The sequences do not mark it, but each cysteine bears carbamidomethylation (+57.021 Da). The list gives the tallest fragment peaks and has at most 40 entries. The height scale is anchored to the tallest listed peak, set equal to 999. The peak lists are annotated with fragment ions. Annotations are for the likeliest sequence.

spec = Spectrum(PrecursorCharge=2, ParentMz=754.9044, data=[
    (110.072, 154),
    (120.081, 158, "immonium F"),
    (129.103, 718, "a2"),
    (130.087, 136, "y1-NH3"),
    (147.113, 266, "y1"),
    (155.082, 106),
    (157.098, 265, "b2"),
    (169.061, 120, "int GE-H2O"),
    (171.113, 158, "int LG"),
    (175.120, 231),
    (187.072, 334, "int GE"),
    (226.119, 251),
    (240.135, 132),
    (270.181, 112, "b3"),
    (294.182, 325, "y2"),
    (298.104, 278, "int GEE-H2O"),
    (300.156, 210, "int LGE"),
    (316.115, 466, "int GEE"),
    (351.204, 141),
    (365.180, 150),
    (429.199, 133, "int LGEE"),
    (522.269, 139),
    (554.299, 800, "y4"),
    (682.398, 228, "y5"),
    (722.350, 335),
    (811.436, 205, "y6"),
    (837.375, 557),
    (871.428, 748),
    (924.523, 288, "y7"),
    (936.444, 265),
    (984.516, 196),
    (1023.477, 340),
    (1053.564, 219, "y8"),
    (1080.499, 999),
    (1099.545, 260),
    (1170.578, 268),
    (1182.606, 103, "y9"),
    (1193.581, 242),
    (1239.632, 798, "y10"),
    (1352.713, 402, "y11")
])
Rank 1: GVLGEELEKPYFK, probability 99%
Bonds covered: 10 of 12
Source protein: Uracil-DNA glycosylase (ung2, A0ABY3ZB94)
Protein's organism: Streptomyces rimosus
Measured neutral mass: 1507.794 Da
Order taken from the database: G1-V2, P10-Y11

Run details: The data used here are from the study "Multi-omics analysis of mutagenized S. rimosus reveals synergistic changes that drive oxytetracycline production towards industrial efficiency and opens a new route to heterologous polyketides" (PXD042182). Biological source: Streptomyces rimosus subsp. rimosus. Recorded for this sample: material: cells. Proteins were proteolysed with trypsin. Spectra from Q Exactive HF. Charge deconvolution was applied to those fragments whose charge was readable.